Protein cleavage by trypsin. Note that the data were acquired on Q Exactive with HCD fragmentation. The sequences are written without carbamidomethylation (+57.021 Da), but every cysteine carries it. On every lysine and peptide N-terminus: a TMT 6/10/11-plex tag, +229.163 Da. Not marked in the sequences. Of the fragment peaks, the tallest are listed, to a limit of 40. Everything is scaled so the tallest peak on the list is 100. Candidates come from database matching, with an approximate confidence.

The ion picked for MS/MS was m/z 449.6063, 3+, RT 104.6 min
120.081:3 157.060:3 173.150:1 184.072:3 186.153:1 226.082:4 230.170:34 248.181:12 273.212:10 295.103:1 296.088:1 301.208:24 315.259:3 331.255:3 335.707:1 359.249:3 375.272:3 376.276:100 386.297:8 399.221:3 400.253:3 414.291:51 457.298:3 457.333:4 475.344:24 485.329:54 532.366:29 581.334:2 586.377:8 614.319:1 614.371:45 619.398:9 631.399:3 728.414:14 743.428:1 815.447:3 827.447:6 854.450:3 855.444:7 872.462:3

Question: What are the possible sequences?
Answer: ALAENSGVK (high)

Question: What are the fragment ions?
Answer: 230.170 tag ion | 273.212 a(1) | 301.208 b(1) | 359.249 y(1)-NH3 | 376.276 y(1) | 386.297 a(2) | 414.291 b(2) | 457.333 a(3) | 475.344 y(2) | 485.329 b(3) | 532.366 y(3) | 586.377 a(4) | 614.371 b(4) | 619.398 y(4) | 728.414 b(5) | 815.447 b(6) | 854.450 b(7)-H2O | 855.444 b(7)-NH3 | 872.462 b(7)

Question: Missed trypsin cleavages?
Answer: Zero.

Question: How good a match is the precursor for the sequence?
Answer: Referenced to the computed m/z of 449.6063, the error is 0.0 ppm.

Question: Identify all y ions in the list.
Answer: y1, y2, y3 and y4.